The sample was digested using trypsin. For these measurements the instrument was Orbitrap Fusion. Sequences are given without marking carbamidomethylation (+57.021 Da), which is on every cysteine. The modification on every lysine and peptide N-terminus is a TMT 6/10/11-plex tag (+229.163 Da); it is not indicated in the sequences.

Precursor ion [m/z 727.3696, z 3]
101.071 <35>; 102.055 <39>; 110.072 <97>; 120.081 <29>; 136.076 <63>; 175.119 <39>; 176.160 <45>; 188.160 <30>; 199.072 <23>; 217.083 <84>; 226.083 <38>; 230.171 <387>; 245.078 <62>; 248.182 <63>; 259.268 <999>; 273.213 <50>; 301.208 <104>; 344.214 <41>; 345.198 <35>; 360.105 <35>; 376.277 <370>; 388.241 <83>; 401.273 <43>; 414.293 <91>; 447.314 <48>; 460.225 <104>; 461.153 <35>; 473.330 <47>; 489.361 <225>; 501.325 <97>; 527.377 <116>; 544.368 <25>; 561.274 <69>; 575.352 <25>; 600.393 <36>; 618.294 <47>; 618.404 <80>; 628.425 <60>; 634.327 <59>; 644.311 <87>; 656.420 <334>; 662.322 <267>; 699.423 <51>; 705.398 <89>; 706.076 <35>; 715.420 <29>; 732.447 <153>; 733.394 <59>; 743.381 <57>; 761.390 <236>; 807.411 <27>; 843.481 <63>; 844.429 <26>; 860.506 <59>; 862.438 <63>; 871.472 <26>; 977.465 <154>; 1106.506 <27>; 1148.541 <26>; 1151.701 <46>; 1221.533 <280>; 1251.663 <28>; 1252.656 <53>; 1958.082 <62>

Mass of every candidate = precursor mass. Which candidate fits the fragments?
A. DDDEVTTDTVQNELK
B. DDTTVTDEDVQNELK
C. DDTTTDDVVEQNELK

Candidate B.

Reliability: 0.99
Fragment assignments: 376.277 = y1+; 489.361 = y2+; 618.404 = y3+; 732.447 = y4+; 860.506 = y5+; 345.198 = b1+; 460.225 = b2+; 561.274 = b3+; 662.322 = b4+; 761.390 = b5+; 862.438 = b6+; 977.465 = b7+; 1106.506 = b8+; 1221.533 = b9+; 600.393 = y3-H2O+; 715.420 = y4-NH3+; 843.481 = y5-NH3+; 644.311 = b4-H2O+; 743.381 = b5-H2O+; 844.429 = b6-H2O+; 634.327 = a4+; 733.394 = a5+; 360.105 = int. DED; 461.153 = int. TDED; 101.071 = imm. Q; 102.055 = imm. E; 230.171 = intact tag